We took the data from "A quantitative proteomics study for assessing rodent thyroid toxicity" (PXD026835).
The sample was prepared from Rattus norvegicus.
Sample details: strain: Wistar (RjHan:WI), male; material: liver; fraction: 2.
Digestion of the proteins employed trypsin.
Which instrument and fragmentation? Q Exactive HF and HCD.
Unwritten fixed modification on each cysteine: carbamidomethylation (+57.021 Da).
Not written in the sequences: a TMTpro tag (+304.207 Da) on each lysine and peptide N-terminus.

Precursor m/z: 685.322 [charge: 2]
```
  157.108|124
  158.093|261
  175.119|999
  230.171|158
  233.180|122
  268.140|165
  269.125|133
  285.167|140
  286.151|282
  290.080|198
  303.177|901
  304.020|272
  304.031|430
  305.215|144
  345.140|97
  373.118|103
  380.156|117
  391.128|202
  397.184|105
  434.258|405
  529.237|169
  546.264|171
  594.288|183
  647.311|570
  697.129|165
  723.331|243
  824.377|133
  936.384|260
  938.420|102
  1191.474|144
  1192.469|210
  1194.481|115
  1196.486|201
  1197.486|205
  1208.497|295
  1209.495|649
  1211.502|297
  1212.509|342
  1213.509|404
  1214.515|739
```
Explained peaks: 175.119 [y1], 303.177 [y2], 546.264 [y4], 647.311 [y5], 936.384 [y7], 434.258 [b1], 594.288 [b2], 723.331 [b3], 824.377 [b4], 938.420 [b5], 157.108 [y1-H2O], 158.093 [y1-NH3], 285.167 [y2-H2O], 286.151 [y2-NH3], 529.237 [y4-NH3], 290.080 [int(CE)], 345.140 [int(ETN)], 373.118 [int(CET-H2O)], 391.128 [int(CET)], 305.215 [intact tag]
Best hit: ECETNEQR (0.99)
Modified residues: only the fixed ones
Calculated mass: 1368.6264 Da
Backbone bonds with an ion: 7 of 7
From protein: Solute carrier family 43, member 1 (Slc43a1, A0A8I6A4J7)
Position in protein: 380-387
Organism: Rattus norvegicus
Measured neutral mass: 1368.629 Da
Order not shown by the fragments: none